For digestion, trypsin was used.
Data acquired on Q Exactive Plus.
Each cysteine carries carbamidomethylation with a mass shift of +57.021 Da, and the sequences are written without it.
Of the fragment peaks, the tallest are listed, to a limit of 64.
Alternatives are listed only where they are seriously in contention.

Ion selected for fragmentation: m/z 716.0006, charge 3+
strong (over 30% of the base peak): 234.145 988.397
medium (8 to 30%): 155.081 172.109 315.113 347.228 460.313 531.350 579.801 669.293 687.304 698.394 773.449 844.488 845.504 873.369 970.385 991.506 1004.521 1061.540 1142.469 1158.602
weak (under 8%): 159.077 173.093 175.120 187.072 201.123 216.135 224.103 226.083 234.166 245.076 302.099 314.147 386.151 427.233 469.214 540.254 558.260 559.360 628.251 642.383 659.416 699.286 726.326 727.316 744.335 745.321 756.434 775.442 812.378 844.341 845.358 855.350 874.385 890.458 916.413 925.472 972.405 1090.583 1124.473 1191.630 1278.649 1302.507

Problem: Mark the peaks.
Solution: y2 +SK = 234.145 | y3 +I = 347.228 | y4 +L = 460.313 | y5 +A = 531.350 | y7 +NQ = 773.449 | y8 +A = 844.488 | y9 +C = 1004.521 | y10 +G = 1061.540 | y11 +P = 1158.602 | y11^2+ = 579.801 | b5 = 558.260 | b6 +E = 687.304 | b8 +GE = 873.369 | b9 +D = 988.397 | b11 +PG = 1142.469 | b12 +C = 1302.507 | y2-18 = 216.135 | y6-17 = 642.383 | b2-18 = 226.083 | b4-18 = 469.214 | b5-18 = 540.254 | b6-18 = 669.293 | b9-18 = 970.385 | PG internal = 155.081 | EG-28 internal = 159.077 | EG internal = 187.072 | IS internal = 201.123 | ED internal = 245.076 | GED internal = 302.099 | ANQ internal = 314.147 | PGC internal = 315.113 | PGCA internal = 386.151 | PGCANQ internal = 628.251

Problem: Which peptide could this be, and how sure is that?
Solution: ENSRAEGEDPGCANQALISK
Reliability: near certain, 99%
Could also be: none found